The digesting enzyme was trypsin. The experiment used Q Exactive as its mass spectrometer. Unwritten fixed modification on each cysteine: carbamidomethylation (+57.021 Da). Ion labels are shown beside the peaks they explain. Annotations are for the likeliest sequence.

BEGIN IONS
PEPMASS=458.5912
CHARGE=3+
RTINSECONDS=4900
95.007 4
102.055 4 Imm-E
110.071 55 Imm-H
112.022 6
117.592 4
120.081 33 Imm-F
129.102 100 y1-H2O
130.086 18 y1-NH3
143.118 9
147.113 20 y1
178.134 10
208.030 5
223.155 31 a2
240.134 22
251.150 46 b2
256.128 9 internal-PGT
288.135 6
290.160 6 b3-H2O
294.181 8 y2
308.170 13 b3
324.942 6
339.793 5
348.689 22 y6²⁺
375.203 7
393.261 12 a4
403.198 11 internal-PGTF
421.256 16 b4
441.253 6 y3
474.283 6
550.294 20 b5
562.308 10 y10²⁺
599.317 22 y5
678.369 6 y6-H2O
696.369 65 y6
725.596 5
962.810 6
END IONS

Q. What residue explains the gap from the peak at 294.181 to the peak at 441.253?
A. gap=147.072; residue=phenylalanine (F); residue mass=147.068

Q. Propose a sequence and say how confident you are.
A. HLGIEKPGTFFK
P(correct): 0.99